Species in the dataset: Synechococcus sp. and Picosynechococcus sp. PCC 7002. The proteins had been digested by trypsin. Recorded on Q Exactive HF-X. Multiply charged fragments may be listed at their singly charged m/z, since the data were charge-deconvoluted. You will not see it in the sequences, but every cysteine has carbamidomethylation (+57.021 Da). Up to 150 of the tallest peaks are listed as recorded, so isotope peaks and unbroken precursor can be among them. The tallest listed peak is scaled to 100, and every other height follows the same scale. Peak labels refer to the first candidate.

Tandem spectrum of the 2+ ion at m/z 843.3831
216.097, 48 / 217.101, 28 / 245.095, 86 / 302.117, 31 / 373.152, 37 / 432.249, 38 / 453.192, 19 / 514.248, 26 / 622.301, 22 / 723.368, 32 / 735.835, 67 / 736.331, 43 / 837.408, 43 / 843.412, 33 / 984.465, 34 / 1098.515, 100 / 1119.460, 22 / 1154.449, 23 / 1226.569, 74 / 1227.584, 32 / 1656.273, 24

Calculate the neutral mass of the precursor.
(m/z − 1.00728) × 2 = 1684.752 Da.

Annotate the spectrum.
432.249 y4, 723.368 y6, 837.408 y7, 984.465 y8, 1098.515 y9, 1226.569 y11, 735.835 y13++, 216.097 b2, 217.101 PM(ox)-CO internal, 245.095 PM(ox) internal, 302.117 PM(ox)G internal, 373.152 PM(ox)GA internal, 736.331 y13++ M+1

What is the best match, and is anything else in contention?
TNPM(ox)GANFNYQDAVK
Match probability: 99%

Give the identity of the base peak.
The ion observed at m/z 1098.515 is y9. It represents the last 9 residues (NFNYQDAVK), charge 1+.

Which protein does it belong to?
Catalase-peroxidase (katG, B1XK45, Picosynechococcus sp.), residues 47 to 61.

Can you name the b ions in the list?
b2.

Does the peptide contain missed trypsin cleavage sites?
No.